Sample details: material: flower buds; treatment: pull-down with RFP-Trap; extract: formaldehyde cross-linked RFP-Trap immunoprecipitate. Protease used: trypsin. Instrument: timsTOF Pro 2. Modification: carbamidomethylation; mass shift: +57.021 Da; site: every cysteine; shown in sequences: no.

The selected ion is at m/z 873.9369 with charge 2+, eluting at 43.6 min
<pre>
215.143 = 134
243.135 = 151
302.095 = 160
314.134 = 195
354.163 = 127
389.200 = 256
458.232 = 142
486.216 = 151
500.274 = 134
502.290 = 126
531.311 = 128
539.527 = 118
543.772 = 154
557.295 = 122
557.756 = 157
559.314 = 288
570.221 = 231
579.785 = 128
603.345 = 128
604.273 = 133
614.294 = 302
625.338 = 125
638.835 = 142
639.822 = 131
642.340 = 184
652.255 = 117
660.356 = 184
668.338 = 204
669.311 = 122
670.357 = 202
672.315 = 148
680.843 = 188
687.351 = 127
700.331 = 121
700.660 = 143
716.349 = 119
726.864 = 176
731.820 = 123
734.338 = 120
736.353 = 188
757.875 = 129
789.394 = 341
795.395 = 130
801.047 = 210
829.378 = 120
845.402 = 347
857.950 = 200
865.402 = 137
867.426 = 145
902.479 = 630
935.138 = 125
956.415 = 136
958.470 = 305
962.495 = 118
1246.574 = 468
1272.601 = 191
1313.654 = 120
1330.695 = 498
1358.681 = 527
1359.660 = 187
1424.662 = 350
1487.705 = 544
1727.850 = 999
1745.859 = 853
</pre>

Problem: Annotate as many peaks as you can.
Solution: 389.200 -> y3, 502.290 -> y4, 845.402 -> y7, 958.470 -> y8, 559.314 -> b5, 660.356 -> b6, 789.394 -> b7, 902.479 -> b8, 1358.681 -> b12, 1487.705 -> b13, 243.135 -> y2-NH3, 1272.601 -> y11-NH3, 642.340 -> b6-H2O, 557.756 -> b10-NH3++, 614.294 -> b11-H2O++, 531.311 -> a5

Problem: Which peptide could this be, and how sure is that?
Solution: SKELTTEIDNNIEQI
P(correct): 0.98
Other contenders: none

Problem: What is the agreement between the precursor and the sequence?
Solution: The theoretical value, m/z 873.9414, yields a relative error of -5.2 ppm.

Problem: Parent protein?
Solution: Keratin, type I cytoskeletal 10 (KRT10, P13645, Homo sapiens), residues 344 to 358.

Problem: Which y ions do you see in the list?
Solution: y3, y4, y7 and y8.